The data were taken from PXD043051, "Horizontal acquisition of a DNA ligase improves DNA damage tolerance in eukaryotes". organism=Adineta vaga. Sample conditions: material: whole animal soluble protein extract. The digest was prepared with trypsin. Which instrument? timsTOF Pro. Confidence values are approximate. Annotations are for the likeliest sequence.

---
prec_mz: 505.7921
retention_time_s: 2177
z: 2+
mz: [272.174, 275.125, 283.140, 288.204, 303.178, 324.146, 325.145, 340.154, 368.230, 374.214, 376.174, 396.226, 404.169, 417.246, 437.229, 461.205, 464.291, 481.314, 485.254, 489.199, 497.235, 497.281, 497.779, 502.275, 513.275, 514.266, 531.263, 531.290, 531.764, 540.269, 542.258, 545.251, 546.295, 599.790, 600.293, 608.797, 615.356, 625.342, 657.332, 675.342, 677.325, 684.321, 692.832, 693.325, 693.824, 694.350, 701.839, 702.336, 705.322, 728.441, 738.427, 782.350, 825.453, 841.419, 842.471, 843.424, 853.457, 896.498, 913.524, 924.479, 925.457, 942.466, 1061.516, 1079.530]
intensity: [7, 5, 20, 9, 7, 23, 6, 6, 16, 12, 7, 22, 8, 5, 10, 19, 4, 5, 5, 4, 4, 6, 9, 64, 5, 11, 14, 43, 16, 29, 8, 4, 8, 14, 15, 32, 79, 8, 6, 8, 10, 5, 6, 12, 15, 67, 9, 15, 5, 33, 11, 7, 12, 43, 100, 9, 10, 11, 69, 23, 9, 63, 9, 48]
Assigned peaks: 303.18 y2, 374.21 y3, 502.28 y4, 615.36 y5, 728.44 y6, 842.47 y7, 913.52 y8, 283.14 b3, 396.23 b4, 485.25 y4-NH3, 825.45 y7-NH3, 896.50 y8-NH3, 368.23 a4, 497.28 parent-NH3^2+
Call: PANLIQAQR, probability 0.99
Modified residues: none; Molecular formula: C43H75N15O13; Calculated monoisotopic mass: 1009.5669 Da; Precursor error: +2.7 ppm; Explained intensity: 39%; Bonds covered: 7 of 8; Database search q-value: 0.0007; Neutral mass: 1009.570 Da; Termini: one end was not made by the enzyme; Stretches of unproven order: Q8-R9